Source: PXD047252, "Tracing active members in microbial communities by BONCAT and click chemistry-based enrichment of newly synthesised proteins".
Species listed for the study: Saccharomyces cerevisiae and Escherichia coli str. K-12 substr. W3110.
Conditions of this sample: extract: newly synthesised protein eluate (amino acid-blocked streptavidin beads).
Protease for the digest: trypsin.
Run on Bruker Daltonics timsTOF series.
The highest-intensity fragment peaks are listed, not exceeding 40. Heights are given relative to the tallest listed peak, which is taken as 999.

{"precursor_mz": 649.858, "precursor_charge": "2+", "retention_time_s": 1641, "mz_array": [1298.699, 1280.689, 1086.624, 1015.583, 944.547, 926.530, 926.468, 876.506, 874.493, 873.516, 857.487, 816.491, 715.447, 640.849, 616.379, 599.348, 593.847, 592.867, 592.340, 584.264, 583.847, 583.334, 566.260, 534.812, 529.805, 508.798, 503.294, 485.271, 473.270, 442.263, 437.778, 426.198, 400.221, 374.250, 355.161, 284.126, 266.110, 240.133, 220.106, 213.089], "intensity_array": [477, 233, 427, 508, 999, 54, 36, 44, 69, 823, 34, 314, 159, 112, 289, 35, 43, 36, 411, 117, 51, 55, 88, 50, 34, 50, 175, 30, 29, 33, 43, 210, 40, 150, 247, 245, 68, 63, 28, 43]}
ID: DPAAAGTVIEKAR (secure)
Modified residues: none; Formula: C55H95N17O19; Monoisotopic mass: 1297.6990 Da; Explained intensity: 89%; Backbone bonds with an ion: 10 of 12; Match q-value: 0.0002; Taxon: Escherichia coli; Termini: one end was not made by the enzyme; Order taken from the database: K11-R13
Annotation:
b2: 213.089
PAA internal: 240.133
b3-H2O: 266.110
b3: 284.126
b4: 355.161
y3: 374.250
b5: 426.198
IEKA internal: 442.263
y4: 503.294
y11-H2O++: 534.812
b7-H2O: 566.260
y12-H2O++: 583.334
b7: 584.264
y12++: 592.340
y5-NH3: 599.348
y5: 616.379
p-H2O++: 640.849
y6: 715.447
y7: 816.491
y8: 873.516
y9-H2O: 926.530
y9: 944.547
y10: 1015.583
y11: 1086.624
p: 1298.699